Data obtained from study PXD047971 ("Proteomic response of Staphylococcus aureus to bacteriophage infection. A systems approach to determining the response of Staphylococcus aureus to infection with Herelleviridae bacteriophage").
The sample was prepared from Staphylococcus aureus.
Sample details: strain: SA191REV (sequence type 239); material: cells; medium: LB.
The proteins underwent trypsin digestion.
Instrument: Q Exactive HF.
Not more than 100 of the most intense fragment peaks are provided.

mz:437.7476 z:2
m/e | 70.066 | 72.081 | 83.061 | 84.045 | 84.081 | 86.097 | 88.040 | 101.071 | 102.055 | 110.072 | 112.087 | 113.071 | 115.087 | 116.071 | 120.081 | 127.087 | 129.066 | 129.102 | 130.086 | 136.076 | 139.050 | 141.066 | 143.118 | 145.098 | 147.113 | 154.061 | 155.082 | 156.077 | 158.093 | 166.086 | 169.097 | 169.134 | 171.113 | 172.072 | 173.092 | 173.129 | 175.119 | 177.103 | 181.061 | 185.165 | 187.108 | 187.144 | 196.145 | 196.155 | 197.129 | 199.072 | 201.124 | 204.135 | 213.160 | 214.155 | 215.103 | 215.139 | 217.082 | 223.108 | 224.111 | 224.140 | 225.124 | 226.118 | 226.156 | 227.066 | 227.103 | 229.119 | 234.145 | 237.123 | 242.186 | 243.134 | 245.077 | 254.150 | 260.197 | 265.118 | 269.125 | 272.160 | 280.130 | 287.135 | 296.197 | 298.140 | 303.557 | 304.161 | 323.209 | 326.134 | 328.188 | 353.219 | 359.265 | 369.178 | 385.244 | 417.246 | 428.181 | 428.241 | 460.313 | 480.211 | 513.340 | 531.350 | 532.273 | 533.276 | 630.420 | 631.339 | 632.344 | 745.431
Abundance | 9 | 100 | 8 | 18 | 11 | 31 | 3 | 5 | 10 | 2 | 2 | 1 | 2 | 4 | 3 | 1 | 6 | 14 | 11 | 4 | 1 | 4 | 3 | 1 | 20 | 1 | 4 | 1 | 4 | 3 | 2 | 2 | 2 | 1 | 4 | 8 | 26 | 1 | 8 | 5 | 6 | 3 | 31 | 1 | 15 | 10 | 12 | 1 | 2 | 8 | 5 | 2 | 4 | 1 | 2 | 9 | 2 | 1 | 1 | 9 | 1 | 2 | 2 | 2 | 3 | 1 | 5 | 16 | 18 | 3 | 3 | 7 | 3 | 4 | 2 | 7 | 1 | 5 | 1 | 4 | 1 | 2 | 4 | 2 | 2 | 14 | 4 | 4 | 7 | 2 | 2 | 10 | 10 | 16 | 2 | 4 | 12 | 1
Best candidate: EDVATVLK
Confidence: 50%
Other candidates: EDVATVIK (confidence 50%)
The I/L forms fit the peaks equally well.
Fragment annotation, assuming the first: 72.081 is immonium V, 86.097 is immonium L/I, 147.113 is y1, 260.197 is y2, 84.045 is immonium E-H2O, 254.150 is VAT-H2O internal, 129.102 is y1-H2O, 84.081 is immonium K-NH3, 130.086 is y1-NH3, 531.350 is y5, 102.055 is a1, 227.066 is b2-H2O, 272.160 is VAT internal, 460.313 is y4, 245.077 is b2, 359.265 is y3, 217.082 is a2, 326.134 is b3-H2O, 242.186 is y2-H2O, 88.040 is immonium D, 513.340 is y5-H2O, 385.244 is ATVL internal, 630.420 is y6